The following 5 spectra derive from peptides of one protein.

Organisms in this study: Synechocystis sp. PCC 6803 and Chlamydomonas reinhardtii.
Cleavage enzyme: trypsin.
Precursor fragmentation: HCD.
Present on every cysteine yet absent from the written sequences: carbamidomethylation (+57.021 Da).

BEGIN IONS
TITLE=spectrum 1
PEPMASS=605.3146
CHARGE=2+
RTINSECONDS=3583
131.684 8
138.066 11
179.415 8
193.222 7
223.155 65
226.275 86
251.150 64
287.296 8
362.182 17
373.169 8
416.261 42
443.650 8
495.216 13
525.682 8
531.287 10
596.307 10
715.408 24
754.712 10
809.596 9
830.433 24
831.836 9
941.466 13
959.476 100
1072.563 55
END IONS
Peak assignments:
223.155,a2
251.150,b2
362.182,b3-H2O
416.261,y4
495.216,b4
531.287,y5
596.307,precursor-H2O²⁺
715.408,y7
830.433,y8
941.466,y9-H2O
959.476,y9
1072.563,y10
Ranking: {"HLEDLADLGAR": "99%"}

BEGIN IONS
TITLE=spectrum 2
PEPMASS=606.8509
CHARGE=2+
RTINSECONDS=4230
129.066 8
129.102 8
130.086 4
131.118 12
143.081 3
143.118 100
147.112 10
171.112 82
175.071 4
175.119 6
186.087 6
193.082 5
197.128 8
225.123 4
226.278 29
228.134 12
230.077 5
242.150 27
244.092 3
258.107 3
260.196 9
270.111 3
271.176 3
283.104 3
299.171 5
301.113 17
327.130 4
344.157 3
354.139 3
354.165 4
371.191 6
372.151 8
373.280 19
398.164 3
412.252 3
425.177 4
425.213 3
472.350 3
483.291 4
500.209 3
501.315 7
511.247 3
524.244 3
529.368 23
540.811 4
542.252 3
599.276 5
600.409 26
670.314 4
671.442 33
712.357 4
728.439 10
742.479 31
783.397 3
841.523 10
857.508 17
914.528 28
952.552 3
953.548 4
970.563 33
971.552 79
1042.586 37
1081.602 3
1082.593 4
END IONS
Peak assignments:
129.066,internal AG
129.102,y1-H2O
130.086,y1-NH3
143.081,internal AA
143.118,a2
147.112,y1
171.112,b2
186.087,internal AGG
228.134,internal AGV
230.077,internal GGD
242.150,b3
244.092,internal GDA
258.107,internal DAA
260.196,y2
271.176,a4
299.171,b4
301.113,internal AGGD
373.280,y3
472.350,y4
524.244,b7-H2O
529.368,y5
542.252,b7
600.409,y6
671.442,y7
742.479,y8
857.508,y9
914.528,y10
953.548,y11-H2O
971.552,y11
1042.586,y12
Ranking: {"GLAGGDAAAGVLLK": "99%"}

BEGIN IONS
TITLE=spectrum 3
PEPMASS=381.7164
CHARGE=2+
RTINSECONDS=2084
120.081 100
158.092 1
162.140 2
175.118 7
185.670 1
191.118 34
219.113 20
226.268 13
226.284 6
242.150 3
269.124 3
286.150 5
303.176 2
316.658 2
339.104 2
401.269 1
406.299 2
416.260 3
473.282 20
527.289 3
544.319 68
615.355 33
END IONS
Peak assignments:
120.081,Imm-F
158.092,y1-NH3
175.118,y1
191.118,a2
219.113,b2
242.150,internal LQ
286.150,y2-NH3
303.176,y2
416.260,y3
473.282,y4
527.289,y5-NH3
544.319,y5
615.355,y6
Ranking: {"FAAGLQR": "99%"}

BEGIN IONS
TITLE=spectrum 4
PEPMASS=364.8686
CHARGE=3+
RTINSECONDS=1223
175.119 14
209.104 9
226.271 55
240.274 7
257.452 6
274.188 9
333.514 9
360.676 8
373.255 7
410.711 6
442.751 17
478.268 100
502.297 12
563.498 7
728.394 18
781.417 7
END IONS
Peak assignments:
175.119,y1
209.104,b2
274.188,y2
360.676,b6²⁺
373.255,y3
442.751,y7²⁺
478.268,y8²⁺
502.297,y4
728.394,y6
Ranking: {"HARPEEVVR": "99%"}

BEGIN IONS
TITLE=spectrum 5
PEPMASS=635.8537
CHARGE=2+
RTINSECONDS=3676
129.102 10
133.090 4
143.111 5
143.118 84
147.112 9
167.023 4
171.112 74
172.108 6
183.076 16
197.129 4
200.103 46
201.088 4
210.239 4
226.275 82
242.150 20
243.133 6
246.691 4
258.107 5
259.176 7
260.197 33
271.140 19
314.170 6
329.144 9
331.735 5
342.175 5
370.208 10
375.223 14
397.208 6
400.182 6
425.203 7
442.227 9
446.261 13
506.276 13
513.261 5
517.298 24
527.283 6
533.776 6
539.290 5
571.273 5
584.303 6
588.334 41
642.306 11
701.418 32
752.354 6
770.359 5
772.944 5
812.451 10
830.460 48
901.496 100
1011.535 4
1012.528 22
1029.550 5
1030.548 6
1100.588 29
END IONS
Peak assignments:
129.102,y1-H2O
143.118,a2
147.112,y1
171.112,b2
172.108,internal AQ-CO
183.076,internal AE-H2O
200.103,internal AQ
201.088,internal AE
242.150,b3
243.133,internal EL
258.107,internal AAD
260.197,y2
271.140,internal AQA
314.170,internal AEL
329.144,internal QAE
370.208,b4
375.223,y3
400.182,internal AQAE
442.227,internal QAEL
446.261,y4
506.276,y10-H2O²⁺
517.298,y5
588.334,y6
701.418,y7
812.451,y8-H2O
830.460,y8
901.496,y9
1011.535,y10-H2O
1012.528,y10-NH3
1029.550,y10
1030.548,y10 isotope
1100.588,y11
Ranking: {"AVAQAELAAADLK": "99%"}

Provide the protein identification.
Signal recognition particle subunit SRP68 (CHLRE_06g267100v5, A0A2K3DN40, Chlamydomonas reinhardtii).

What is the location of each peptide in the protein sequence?
FAAGLQR (403-409), HARPEEVVR (422-430), HLEDLADLGAR (438-448), GLAGGDAAAGVLLK (527-540), AVAQAELAAADLK (561-573).

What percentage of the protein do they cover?
54 of 682 residues, which is 8%.